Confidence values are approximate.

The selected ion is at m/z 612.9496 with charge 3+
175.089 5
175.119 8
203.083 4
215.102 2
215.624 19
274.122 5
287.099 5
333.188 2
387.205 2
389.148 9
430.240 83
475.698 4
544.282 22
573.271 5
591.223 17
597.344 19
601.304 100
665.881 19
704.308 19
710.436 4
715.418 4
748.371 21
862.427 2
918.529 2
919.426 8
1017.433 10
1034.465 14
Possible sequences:
1) MADC(+57.02)LLVDGNFGNPASR 99%
PTMs: carbamidomethylation on C4; Formula: C76H121N23O26S2; Calculated mass: 1835.8295 Da; Mass error: -1.4 ppm; Matched intensity: 86%; Bond coverage: 11 of 16; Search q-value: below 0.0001; Protein: Cysteine desulfurase IscS (iscS, Q88PK8); Position in protein: 23-39; Neutral mass: 1835.827 Da
Peaks accounted for: 175.089 -> a2; 175.119 -> y1; 203.083 -> b2; 215.102 -> internal-VD; 215.624 -> y4^2; 274.122 -> internal-C(+57.02)L; 287.099 -> internal-DGN; 333.188 -> y3; 387.205 -> internal-C(+57.02)LL; 389.148 -> internal-DC(+57.02)L; 430.240 -> y4; 544.282 -> y5; 591.223 -> b5; 601.304 -> y6; 704.308 -> b6; 748.371 -> y7; 919.426 -> y9; 1017.433 -> y10-NH3; 1034.465 -> y10

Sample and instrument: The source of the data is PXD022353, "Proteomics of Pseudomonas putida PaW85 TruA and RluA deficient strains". The sample was obtained from Pseudomonas putida KT2440. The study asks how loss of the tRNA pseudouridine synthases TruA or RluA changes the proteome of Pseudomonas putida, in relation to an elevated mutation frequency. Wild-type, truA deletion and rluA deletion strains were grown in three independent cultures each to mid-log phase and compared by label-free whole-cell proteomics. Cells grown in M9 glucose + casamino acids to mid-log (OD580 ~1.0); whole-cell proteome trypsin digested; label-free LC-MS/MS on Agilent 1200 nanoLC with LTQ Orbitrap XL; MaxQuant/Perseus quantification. Experimental condition: strain: PaW85 (KT2440 isogenic); material: whole cells; genotype: truA deletion; medium: M9 glucose + casamino acids; time: mid-log phase. The digesting enzyme was trypsin. What were the spectra measured on? LTQ Orbitrap XL.